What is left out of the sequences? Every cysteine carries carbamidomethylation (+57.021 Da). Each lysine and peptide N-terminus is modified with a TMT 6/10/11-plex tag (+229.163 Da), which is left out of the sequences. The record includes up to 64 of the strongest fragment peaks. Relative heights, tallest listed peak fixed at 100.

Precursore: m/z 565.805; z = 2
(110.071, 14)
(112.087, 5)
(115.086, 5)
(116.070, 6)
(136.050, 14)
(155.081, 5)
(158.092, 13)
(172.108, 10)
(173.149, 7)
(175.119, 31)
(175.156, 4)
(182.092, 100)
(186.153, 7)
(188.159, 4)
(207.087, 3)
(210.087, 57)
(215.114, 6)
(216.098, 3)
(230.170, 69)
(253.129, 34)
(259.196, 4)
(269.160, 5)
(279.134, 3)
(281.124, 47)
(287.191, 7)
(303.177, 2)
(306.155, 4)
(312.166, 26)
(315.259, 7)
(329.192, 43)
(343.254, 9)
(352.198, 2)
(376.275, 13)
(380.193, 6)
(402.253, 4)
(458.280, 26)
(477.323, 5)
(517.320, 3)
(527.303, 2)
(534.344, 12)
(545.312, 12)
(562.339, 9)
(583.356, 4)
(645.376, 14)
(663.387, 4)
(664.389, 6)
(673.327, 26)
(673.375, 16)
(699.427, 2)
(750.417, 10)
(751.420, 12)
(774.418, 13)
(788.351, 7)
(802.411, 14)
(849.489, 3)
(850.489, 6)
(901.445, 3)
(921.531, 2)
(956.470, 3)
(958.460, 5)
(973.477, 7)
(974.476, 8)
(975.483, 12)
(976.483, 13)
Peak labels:
112.087  imm. R-17
158.092  y1-17
175.119  y1
215.114  y2-17
230.170  tag ion
312.166  y3-17
315.259  a1
329.192  y3
343.254  b1
458.280  b2
517.320  a3
527.303  b3-18
545.312  b3
645.376  a4
673.327  y6
673.375  b4
774.418  a5
788.351  y7
802.411  b5
Shortlist:
- LDSQEPGR, probability 0.99
Modifications: only the fixed ones | Chemical formula: C44[13C]4H80N13[15N]O17 | Calculated mass: 1129.5930 Da | Intensity explained: 41% | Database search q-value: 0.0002 | Species: Homo sapiens | Stretches of unproven order: P6-G7

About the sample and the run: The sample was prepared from Homo sapiens. Experimental condition: strain: KKU-055; material: biliary tract cancer cells; extract: whole proteome. Digestion enzyme: trypsin. The spectra were recorded on Q Exactive.